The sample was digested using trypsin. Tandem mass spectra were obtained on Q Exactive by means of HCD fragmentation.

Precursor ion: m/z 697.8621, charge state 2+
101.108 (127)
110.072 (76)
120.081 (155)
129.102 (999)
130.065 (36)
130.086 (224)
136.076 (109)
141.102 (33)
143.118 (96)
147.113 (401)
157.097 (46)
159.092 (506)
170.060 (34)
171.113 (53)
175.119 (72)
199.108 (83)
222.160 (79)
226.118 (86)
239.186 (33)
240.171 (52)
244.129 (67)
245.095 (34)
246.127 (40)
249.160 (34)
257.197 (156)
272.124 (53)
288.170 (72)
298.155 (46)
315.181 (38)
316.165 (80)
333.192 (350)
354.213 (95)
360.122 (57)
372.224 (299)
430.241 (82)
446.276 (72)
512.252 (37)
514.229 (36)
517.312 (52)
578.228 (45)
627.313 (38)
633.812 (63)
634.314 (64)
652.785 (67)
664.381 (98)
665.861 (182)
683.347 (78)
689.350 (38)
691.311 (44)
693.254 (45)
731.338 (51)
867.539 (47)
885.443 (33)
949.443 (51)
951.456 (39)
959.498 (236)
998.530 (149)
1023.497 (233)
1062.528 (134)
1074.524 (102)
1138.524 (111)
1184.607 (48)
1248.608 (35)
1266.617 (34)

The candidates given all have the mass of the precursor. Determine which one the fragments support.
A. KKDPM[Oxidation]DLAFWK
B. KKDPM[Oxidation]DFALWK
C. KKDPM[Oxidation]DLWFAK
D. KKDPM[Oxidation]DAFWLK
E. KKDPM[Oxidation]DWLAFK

Choice B, KKDPM[Oxidation]DFALWK. Matching the b and y ions to the spectrum gives 13 for A, 16 for B, 11 for C, 13 for D and 11 for E.

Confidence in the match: high, 99%
Assignments: 101.108 a1, 120.081 Imm-F, 129.102 y1-18, 130.086 y1-17, 147.113 y1, 159.092 Imm-W, 239.186 b2-18, 240.171 b2-17, 244.129 int. KD, 245.095 int. PM[Oxidation], 257.197 b2, 315.181 y2-18, 316.165 y2-17, 333.192 y2, 354.213 b3-18, 360.122 int. DPM[Oxidation], 372.224 b3, 446.276 y3, 512.252 y8^2+, 517.312 y4, 578.228 int. PM[Oxidation]DFA, 633.812 y10^2+, 634.314 y10^2+ M+1, 664.381 y5, 665.861 parent-64^2+, 689.350 parent-17^2+, 691.311 int. PM[Oxidation]DFAL, 731.338 b6, 885.443 b8-64, 949.443 b8, 959.498 y8-64, 998.530 b9-64, 1023.497 y8, 1062.528 b9, 1074.524 y9-64, 1138.524 y9, 1184.607 b10-64, 1248.608 b10, 1266.617 y10